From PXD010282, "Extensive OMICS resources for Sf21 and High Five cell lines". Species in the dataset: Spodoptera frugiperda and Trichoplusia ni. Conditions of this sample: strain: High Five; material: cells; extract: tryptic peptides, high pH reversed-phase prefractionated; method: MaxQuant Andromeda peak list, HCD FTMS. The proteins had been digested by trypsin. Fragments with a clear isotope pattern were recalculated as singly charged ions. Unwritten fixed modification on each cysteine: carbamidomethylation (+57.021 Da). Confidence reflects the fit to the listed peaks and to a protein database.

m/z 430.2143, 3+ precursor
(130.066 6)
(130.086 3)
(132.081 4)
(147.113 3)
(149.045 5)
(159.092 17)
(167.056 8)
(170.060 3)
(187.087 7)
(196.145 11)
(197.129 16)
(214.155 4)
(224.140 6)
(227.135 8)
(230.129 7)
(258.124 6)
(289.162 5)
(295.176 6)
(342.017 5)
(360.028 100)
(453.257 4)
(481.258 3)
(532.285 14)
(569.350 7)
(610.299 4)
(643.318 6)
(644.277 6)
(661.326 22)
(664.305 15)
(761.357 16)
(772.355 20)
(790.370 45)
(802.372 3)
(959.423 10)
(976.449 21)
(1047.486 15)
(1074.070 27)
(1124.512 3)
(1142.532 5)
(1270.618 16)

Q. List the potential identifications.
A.
1. QLAWEENRDK (0.99)

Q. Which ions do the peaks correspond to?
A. y6 (790.370), y5 (661.326), y7 (976.449), y6-H2O (772.355), immonium W (159.092), y8 (1047.486), y4 (532.285), y7-NH3 (959.423), AW-CO internal (230.129), AW internal (258.124), b3-H2O (295.176), y5-H2O (643.318), b2-H2O (224.140), b9 (1142.532), a2 (214.155), b5-H2O (610.299), b4-H2O (481.258), y1 (147.113), b9-H2O (1124.512), y1-NH3 (130.086)

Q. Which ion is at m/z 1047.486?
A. Identity of m/z 1047.486: y8 - the last 8 residues (AWEENRDK), charge 1+.

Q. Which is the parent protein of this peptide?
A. CCAAT/enhancer-binding protein zeta (LOC113505118, A0A7E5WRN4, Trichoplusia ni), residues 950 to 959.

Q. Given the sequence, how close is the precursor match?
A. By calculation the m/z is 430.2142, which means an error of +0.2 ppm.